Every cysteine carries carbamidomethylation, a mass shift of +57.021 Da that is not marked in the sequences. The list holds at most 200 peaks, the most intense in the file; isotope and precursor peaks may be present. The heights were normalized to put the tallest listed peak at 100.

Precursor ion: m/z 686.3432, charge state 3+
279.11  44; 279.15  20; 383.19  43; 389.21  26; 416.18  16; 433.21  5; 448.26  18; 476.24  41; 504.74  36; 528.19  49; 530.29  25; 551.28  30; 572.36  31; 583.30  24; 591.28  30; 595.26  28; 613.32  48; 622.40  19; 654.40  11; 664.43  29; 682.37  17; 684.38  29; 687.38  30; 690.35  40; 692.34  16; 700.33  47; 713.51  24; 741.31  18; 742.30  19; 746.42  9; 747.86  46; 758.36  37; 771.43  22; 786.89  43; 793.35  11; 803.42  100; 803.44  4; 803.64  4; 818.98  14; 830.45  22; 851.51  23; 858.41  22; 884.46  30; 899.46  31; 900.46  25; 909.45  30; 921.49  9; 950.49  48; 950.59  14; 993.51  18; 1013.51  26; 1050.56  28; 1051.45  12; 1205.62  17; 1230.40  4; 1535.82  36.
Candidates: {"DYFPAVDSIVFLVDSVDR": "90%"}
Modified residues: none
Formula: C95H141N21O30
Calculated mass: 2056.0153 Da
Mass error: -3.7 ppm
Cleavages seen: 6 of 17
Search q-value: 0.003
Residues the ladder does not order: D1-V10, V16-R18
Annotated peaks: 389.21 y3 | 476.24 y4 | 591.28 y5 | 690.35 y6 | 803.42 y7 | 950.49 y8

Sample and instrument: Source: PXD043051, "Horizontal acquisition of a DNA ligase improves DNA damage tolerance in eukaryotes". The sample was obtained from Adineta vaga. Recorded for this sample: material: whole animal soluble protein extract. Digest: trypsin. Acquisition instrument: timsTOF Pro.